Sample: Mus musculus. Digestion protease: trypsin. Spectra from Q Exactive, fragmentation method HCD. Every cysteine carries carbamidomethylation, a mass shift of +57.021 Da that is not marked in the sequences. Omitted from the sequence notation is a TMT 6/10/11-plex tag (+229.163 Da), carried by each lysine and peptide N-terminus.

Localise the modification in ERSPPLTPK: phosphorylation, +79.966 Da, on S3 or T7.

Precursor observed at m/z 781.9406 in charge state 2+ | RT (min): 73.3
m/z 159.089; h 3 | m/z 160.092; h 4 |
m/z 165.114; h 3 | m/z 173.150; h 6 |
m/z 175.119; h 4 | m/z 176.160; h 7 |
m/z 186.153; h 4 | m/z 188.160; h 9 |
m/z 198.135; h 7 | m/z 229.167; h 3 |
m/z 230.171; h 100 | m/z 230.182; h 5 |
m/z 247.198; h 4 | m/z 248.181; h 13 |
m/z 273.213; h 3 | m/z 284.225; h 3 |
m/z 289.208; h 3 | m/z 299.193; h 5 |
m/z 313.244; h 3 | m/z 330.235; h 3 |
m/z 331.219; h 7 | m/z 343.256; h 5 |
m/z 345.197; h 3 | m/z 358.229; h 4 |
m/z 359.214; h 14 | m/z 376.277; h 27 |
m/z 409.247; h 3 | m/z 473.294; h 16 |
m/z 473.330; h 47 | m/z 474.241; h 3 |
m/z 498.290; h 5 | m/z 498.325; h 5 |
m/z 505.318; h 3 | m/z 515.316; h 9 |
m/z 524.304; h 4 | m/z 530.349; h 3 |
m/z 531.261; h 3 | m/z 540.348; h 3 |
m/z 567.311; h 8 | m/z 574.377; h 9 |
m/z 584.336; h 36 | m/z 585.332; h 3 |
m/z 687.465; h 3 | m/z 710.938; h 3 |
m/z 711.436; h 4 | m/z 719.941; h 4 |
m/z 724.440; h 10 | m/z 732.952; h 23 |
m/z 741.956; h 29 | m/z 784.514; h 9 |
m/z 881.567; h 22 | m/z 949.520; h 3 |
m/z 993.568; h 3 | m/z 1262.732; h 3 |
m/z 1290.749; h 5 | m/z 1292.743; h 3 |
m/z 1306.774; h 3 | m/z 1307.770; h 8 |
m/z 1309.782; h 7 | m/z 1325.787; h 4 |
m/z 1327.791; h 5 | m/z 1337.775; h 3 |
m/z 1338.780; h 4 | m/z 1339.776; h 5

Localized to S3: ERS(ph)PPLTPK. The fragment evidence, y3 at 574.377, y5 at 784.514 and y6 at 881.567, agrees with S3 but not with T7.

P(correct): 0.99
Peak labels: tag ion (230.17); a1 (331.22); b1 (359.21); y1 (376.28); int PPLT (409.25); y2 (473.33); b2-17 (498.29); b2 (515.32); y3 (574.38); b3-98 (584.34); y4 (687.47); p-98^2 (732.95); y5 (784.51); y6 (881.57)